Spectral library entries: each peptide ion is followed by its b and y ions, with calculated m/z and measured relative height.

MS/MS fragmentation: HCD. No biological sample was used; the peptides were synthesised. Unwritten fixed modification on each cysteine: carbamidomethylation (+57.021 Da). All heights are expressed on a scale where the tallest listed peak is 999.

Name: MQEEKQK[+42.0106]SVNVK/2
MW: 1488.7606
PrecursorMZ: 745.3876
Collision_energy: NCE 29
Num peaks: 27
147.113 450 y_1
246.181 400 y_2
260.106 999 b_2
360.224 619 y_3
389.149 509 b_3
459.293 90 y_4
486.795 70 y_8++
516.245 60 b_8++
518.192 270 b_4
546.325 549 y_5
551.317 60 y_9++
615.838 320 y_10++
622.801 220 b_10++
646.286 40 b_5
672.335 220 b_11++
679.867 220 y_11++
716.430 400 y_6
774.345 240 b_6
844.489 470 y_7
944.451 220 b_7
972.584 500 y_8
1031.483 80 b_8
1101.626 330 y_9
1130.551 140 b_9
1230.669 659 y_10
1244.594 170 b_10
1343.662 50 b_11

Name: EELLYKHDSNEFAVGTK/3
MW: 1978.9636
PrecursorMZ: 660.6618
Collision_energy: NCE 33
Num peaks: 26
147.113 500 y_1
248.160 270 y_2
259.092 999 b_2
305.182 949 y_3
372.177 310 b_3
404.250 509 y_4
475.287 500 y_5
485.261 30 b_4
558.272 20 b_9++
602.783 929 y_11++
615.293 30 b_10++
622.356 500 y_6
666.831 360 y_12++
679.815 30 b_11++
748.362 539 y_13++
751.398 200 y_7
804.904 300 y_14++
861.446 220 y_15++
865.441 140 y_8
917.436 50 b_16++
925.968 30 y_16++
952.473 320 y_9
1067.500 420 y_10
1204.559 420 y_11
1332.654 70 y_12
1495.718 30 y_13

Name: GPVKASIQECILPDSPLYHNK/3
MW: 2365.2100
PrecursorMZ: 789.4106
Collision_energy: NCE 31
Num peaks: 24
147.113 30 y_1
155.081 60 b_2
254.150 50 b_3
261.156 70 y_2
382.245 40 b_4
386.211 10 y_6++
391.232 50 b_8++
398.215 140 y_3
429.727 40 y_7++
453.282 60 b_5
455.753 70 b_9++
535.767 340 y_9++
540.314 40 b_6
561.278 90 y_4
592.309 110 y_10++
653.398 110 b_7
771.415 160 y_6
781.457 110 b_8
858.447 230 y_7
910.499 140 b_9
973.474 80 y_8
1070.526 999 y_9
1183.611 260 y_10
1296.695 80 y_11

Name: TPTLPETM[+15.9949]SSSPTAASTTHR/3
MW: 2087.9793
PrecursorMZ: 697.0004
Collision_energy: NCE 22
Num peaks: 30
175.119 20 y_1
199.108 70 b_2
300.155 50 b_3
301.156 20 y_5++
312.178 20 y_2
336.675 10 y_6++
372.193 20 y_7++
413.239 280 b_4
471.244 330 y_9++
514.273 30 y_4
514.760 80 y_10++
601.305 90 y_5
601.792 20 y_12++
639.335 20 b_6
672.342 110 y_6
675.309 20 y_13++
725.833 50 y_14++
743.379 60 y_7
790.354 20 y_15++
838.881 999 y_16++
844.427 30 y_8
887.418 20 b_8
895.423 60 y_17++
941.480 180 y_9
945.947 90 y_18++
957.941 10 b_19++
974.450 20 b_9
1028.512 30 y_10
1061.482 20 b_10
1148.514 100 b_11

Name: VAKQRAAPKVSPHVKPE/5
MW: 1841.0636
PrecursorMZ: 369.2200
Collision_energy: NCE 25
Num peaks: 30
148.060 48 y_1
171.113 166 b_2
187.108 48 y_3++
236.642 24 y_4++
245.113 999 y_2
298.168 24 y_8+++
305.171 404 y_5++
317.535 95 b_9+++
350.557 24 b_10+++
353.698 666 y_6++
363.224 238 b_7++
373.208 619 y_3
379.568 48 b_11+++
397.214 285 y_7++
411.751 95 b_8++
411.919 48 b_12+++
446.748 238 y_8++
457.605 166 b_13+++
472.277 285 y_4
472.609 48 y_13+++
475.798 143 b_9++
510.795 95 y_9++
515.295 595 y_14+++
557.993 119 y_15+++
559.322 238 y_10++
609.336 95 y_5
685.904 48 b_13++
706.388 95 y_6
725.442 48 b_7
793.420 24 y_7

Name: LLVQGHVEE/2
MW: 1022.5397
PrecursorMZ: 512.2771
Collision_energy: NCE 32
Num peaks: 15
148.060 170 y_1
227.175 929 b_2
277.103 20 y_2
326.244 40 b_3
349.659 20 y_6++
376.171 30 y_3
399.193 100 y_7++
455.735 20 y_8++
513.230 220 y_4
570.252 460 y_5
648.383 60 b_6
698.310 400 y_6
797.379 999 y_7
876.494 20 b_8
910.463 230 y_8

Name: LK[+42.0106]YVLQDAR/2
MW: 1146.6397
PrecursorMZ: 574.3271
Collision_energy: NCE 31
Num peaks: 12
175.119 30 y_1
246.156 210 y_2
284.197 380 b_2
361.183 40 y_3
447.260 110 b_3
489.242 80 y_4
517.785 50 y_8++
546.329 30 b_4
602.326 240 y_5
701.394 280 y_6
864.457 999 y_7
1034.563 70 y_8

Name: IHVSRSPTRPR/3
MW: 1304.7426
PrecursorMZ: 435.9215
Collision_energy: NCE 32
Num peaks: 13
175.119 38 y_1
251.150 396 b_2
272.172 57 y_2
340.696 19 b_6++
350.219 57 b_3
357.206 38 y_6++
435.257 38 y_7++
478.773 207 y_8++
528.307 999 y_9++
529.320 151 y_4
566.323 19 b_10++
596.837 358 y_10++
713.405 19 y_6